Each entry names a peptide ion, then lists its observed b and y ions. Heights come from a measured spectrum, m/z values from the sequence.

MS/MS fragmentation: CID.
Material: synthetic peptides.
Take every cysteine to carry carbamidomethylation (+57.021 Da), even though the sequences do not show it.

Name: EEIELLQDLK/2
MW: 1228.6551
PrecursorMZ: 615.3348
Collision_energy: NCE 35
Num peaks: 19
259.09 20 b_2
260.20 29 y_2
308.69 4 y_5++
365.23 2 y_6++
372.18 12 b_3
375.22 77 y_3
486.29 84 y_8++
501.22 33 b_4
503.28 100 y_4
550.81 30 y_9++
616.37 2 y_5
727.39 29 b_6
729.45 53 y_6
855.45 4 b_7
858.49 48 y_7
970.47 23 b_8
971.58 43 y_8
1083.56 37 b_9
1100.62 6 y_9

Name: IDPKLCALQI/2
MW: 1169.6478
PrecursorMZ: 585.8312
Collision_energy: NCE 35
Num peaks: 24
229.12 8 b_2
260.16 5 y_2
284.18 1 b_5++
326.17 1 b_3
364.19 1 b_6++
373.24 2 y_3
399.71 1 b_7++
423.25 1 y_7++
444.28 2 y_4
454.27 10 b_4
456.25 3 b_8++
471.78 100 y_8++
520.28 39 b_9++
529.29 5 y_9++
567.35 11 b_5
604.31 2 y_5
717.40 2 y_6
727.38 3 b_6
798.42 4 b_7
845.49 1 y_7
911.50 15 b_8
942.54 19 y_8
1039.56 2 b_9
1057.57 1 y_9

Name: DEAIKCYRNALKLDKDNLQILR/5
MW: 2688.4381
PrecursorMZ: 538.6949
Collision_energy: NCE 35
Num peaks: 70
175.12 9 y_1
201.15 4 y_3++
245.08 30 b_2
265.18 2 y_4++
279.15 1 b_5++
288.20 27 y_2
316.11 20 b_3
321.72 2 y_5++
333.87 1 y_8+++
346.17 1 b_8+++
359.17 1 b_6++
372.21 1 y_9+++
378.74 2 y_6++
384.18 3 b_9+++
401.29 100 y_3
407.86 3 b_10+++
409.91 11 y_10+++
429.20 6 b_4
436.25 4 y_7++
440.70 1 b_7++
445.56 2 b_11+++
452.61 9 y_11+++
488.25 6 b_12+++
490.30 74 y_12+++
500.30 12 y_8++
513.98 17 y_13+++
525.95 14 b_13+++
529.35 84 y_4
551.99 1 y_14+++
557.81 42 y_9++
564.29 11 b_14+++
575.77 3 b_9++
604.03 11 y_15+++
606.99 6 b_15+++
611.29 24 b_10++
614.36 69 y_10++
642.43 23 y_5
645.33 20 b_16+++
658.38 6 y_16+++
667.83 39 b_11++
678.40 39 y_11++
683.35 30 b_17+++
711.72 26 y_17+++
717.32 2 b_6
721.04 53 b_18+++
731.88 38 b_12++
734.95 3 y_12++
756.47 6 y_6
763.73 25 b_19+++
770.46 3 y_13++
788.42 3 b_13++
792.12 1 y_19+++
801.42 6 b_20+++
827.49 3 y_14++
839.12 1 b_21+++
845.93 3 b_14++
858.81 2 y_21+++
871.50 5 y_7
880.39 1 b_7
905.54 1 y_15++
967.49 1 b_16++
987.07 1 y_16++
999.59 1 y_8
1036.49 1 b_8
1067.08 1 y_17++
1114.62 1 y_9
1145.09 1 b_19++
1150.53 1 b_9
1201.63 1 b_20++
1334.65 1 b_11

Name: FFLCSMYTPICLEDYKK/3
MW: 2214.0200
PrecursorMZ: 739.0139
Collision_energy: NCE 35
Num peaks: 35
275.21 1 y_2
277.15 1 y_4++
295.14 11 b_2
398.22 1 y_6++
408.23 4 b_3
438.27 3 y_3
478.23 2 y_7++
534.77 1 y_8++
553.30 2 y_4
568.26 3 b_4
583.30 6 y_9++
633.82 5 y_10++
655.29 5 b_5
682.34 4 y_5
715.36 12 y_11++
780.88 6 y_12++
786.33 1 b_6
795.42 2 y_6
824.39 36 y_13++
904.41 53 y_14++
949.39 2 b_7
955.46 3 y_7
960.95 100 y_15++
1034.48 6 y_16++
1034.96 6 b_16++
1050.44 2 b_8
1068.54 1 y_8
1165.59 3 y_9
1260.58 1 b_10
1266.64 1 y_10
1420.61 1 b_11
1429.70 1 y_11
1560.74 1 y_12
1647.78 1 y_13
1777.76 1 b_14

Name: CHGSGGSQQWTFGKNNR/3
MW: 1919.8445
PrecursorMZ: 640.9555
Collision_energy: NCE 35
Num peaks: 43
221.58 1 b_4++
266.15 1 y_4++
278.60 1 b_6++
289.16 1 y_2
294.66 1 y_5++
298.10 16 b_2
322.12 1 b_7++
355.12 3 b_3
368.20 3 y_6++
386.15 1 b_8++
403.20 4 y_3
418.72 4 y_7++
442.15 2 b_4
450.17 1 b_9++
499.17 1 b_5
511.76 4 y_8++
531.30 2 y_4
543.21 2 b_10++
556.19 2 b_6
575.79 7 y_9++
588.32 22 y_5
593.74 3 b_11++
667.27 1 b_12++
683.34 2 y_11++
695.78 1 b_13++
711.85 5 y_12++
735.39 10 y_6
740.36 14 y_13++
759.83 1 b_14++
771.28 3 b_8
783.87 9 y_14++
812.38 100 y_15++
836.44 11 y_7
873.87 1 b_16++
880.91 1 y_16++
899.34 4 b_9
1022.52 6 y_8
1085.42 1 b_10
1150.58 1 y_9
1186.47 1 b_11
1278.63 1 y_10
1333.54 1 b_12
1390.56 1 b_13

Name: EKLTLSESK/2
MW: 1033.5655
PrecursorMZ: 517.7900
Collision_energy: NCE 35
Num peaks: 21
147.11 1 y_1
234.14 34 y_2
258.14 6 b_2
282.16 1 y_5++
332.68 1 y_6++
363.19 4 y_3
371.23 20 b_3
389.22 1 y_7++
401.22 1 b_7++
444.74 3 b_8++
450.22 38 y_4
453.27 28 y_8++
472.28 4 b_4
563.30 31 y_5
585.36 3 b_5
664.35 65 y_6
672.39 2 b_6
777.44 100 y_7
801.44 19 b_7
888.47 6 b_8
905.53 1 y_8

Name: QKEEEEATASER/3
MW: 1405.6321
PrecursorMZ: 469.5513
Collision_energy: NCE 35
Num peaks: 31
129.08 1 b_2++
175.12 5 y_1
193.61 1 b_3++
196.10 1 y_3++
231.62 3 y_4++
257.16 1 b_2
258.13 1 b_4++
304.16 10 y_2
382.18 3 y_7++
386.20 2 b_3
391.19 94 y_3
446.70 15 y_8++
462.23 85 y_4
473.21 6 b_8++
508.73 27 b_9++
515.25 3 b_4
552.25 3 b_10++
563.28 100 y_5
575.75 2 y_10++
616.77 6 b_11++
634.32 32 y_6
639.79 2 y_11++
644.29 6 b_5
763.36 4 y_7
773.33 9 b_6
844.37 13 b_7
892.40 1 y_8
945.42 1 b_8
1016.45 1 b_9
1021.44 1 y_9
1150.49 1 y_10

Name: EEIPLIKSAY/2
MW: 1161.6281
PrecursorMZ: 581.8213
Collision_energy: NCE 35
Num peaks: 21
182.08 7 y_1
253.12 1 y_2
259.09 20 b_2
340.15 2 y_3
372.18 23 b_3
396.24 53 y_7++
452.78 8 y_8++
455.77 1 b_8++
468.25 62 y_4
469.23 11 b_4
491.28 6 b_9++
517.30 1 y_9++
581.33 1 y_5
582.31 1 b_5
694.41 3 y_6
695.40 13 b_6
791.47 100 y_7
823.49 1 b_7
904.55 5 y_8
910.52 1 b_8
981.56 11 b_9

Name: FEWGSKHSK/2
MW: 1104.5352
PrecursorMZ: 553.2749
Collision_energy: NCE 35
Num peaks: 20
234.14 10 y_2
250.15 3 y_4++
277.12 26 b_2
322.18 2 y_6++
368.18 3 b_6++
371.20 19 y_3
415.22 100 y_7++
436.71 3 b_7++
463.20 11 b_3
480.22 31 b_8++
499.30 13 y_4
520.22 17 b_4
586.33 10 y_5
607.25 11 b_5
643.35 41 y_6
735.35 14 b_6
829.43 68 y_7
872.40 3 b_7
958.47 7 y_8
959.44 21 b_8

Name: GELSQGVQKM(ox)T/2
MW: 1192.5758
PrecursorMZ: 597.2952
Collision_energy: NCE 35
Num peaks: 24
187.07 2 b_2
267.10 8 y_2
300.16 5 b_3
311.67 1 y_5++
340.18 1 y_6++
387.19 6 b_4
395.20 20 y_3
404.21 2 y_7++
447.72 2 y_8++
504.26 17 y_9++
515.25 18 b_5
523.25 19 y_4
537.77 100 b_10++
568.78 2 y_10++
572.27 2 b_6
622.32 3 y_5
671.34 14 b_7
679.34 16 y_6
799.39 19 b_8
807.40 4 y_7
894.43 12 y_8
927.49 26 b_9
1007.52 2 y_9
1074.52 1 b_10

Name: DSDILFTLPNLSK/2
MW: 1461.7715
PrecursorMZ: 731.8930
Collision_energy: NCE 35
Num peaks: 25
234.14 4 y_2
318.09 11 b_3
336.21 1 y_6++
347.23 1 y_3
431.18 22 b_4
460.27 1 y_8++
461.27 2 y_4
544.26 39 b_5
558.32 100 y_5
573.35 1 y_10++
630.86 1 y_11++
671.41 43 y_6
674.38 1 y_12++
691.33 38 b_6
772.46 65 y_7
792.38 28 b_7
905.46 49 b_8
919.52 94 y_8
1002.51 1 b_9
1032.61 56 y_9
1116.56 1 b_10
1145.69 2 y_10
1229.64 11 b_11
1260.72 1 y_11
1316.67 3 b_12

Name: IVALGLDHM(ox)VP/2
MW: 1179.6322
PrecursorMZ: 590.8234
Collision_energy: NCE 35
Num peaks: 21
213.16 9 b_2
284.20 6 b_3
362.17 3 y_3
397.28 19 b_4
410.24 1 b_8++
454.30 7 b_5
483.76 17 b_9++
484.75 6 y_9++
499.23 14 y_4
533.29 82 b_10++
534.28 12 y_10++
567.39 25 b_6
614.26 4 y_5
682.41 3 b_7
727.34 1 y_6
784.37 10 y_7
897.45 2 y_8
966.51 44 b_9
968.49 11 y_9
1065.58 100 b_10
1067.56 2 y_10

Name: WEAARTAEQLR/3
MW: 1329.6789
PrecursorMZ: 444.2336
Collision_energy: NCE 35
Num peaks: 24
175.12 1 y_1
273.16 1 y_4++
288.20 3 y_2
307.66 1 b_5++
308.67 1 y_5++
316.13 12 b_2
358.18 1 b_6++
359.20 1 y_6++
387.17 2 b_3
393.70 1 b_7++
416.26 2 y_3
458.20 1 b_4
458.22 1 b_8++
472.77 13 y_8++
508.29 100 y_9++
522.25 1 b_9++
545.30 2 y_4
572.81 42 y_10++
578.79 1 b_10++
614.30 1 b_5
616.34 1 y_5
715.35 1 b_6
717.39 1 y_6
786.39 1 b_7

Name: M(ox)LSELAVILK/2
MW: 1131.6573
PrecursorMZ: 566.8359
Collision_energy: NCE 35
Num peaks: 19
260.20 10 y_2
261.13 31 b_2
272.20 8 y_5++
348.16 9 b_3
373.28 26 y_3
393.26 4 y_7++
472.35 16 y_4
477.20 7 b_4
493.32 6 y_9++
543.39 26 y_5
590.29 7 b_5
656.47 13 y_6
661.32 7 b_6
760.39 13 b_7
785.51 24 y_7
872.55 100 y_8
873.48 44 b_8
985.63 6 y_9
986.56 9 b_9